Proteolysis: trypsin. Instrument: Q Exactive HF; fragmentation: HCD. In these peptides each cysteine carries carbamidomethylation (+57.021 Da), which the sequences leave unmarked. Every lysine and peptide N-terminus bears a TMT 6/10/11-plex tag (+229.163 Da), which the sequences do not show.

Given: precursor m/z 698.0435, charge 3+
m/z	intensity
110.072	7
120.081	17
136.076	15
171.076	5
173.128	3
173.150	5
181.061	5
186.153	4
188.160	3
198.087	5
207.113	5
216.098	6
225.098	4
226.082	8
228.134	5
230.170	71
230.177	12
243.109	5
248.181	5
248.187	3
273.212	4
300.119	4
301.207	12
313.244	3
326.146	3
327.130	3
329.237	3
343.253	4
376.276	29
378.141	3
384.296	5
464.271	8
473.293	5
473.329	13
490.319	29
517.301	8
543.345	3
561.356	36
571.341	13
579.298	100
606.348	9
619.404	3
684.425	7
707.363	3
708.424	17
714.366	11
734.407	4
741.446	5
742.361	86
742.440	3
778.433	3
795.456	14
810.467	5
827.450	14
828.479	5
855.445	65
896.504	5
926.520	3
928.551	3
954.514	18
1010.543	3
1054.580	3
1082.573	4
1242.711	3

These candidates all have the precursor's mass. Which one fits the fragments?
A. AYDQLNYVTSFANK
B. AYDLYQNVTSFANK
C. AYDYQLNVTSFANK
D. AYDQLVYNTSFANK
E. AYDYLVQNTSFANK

The answer is E, AYDYLVQNTSFANK.

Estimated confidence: high
Fragment annotation:
120.08: immonium F
136.08: immonium Y
198.09: int NT-H2O
216.10: int NT
228.13: int VQ
230.17: tag ion
243.11: int QN
273.21: a1
301.21: b1
376.28: y1
464.27: b2
473.29: y2-NH3
490.32: y2
543.35: y3-H2O
561.36: y3
579.30: b3
708.42: y4
714.37: a4
742.36: b4
778.43: y5-NH3
795.46: y5
827.45: a5
855.45: b5
896.50: y6
926.52: a6
954.51: b6
1010.54: y7
1054.58: a7
1082.57: b7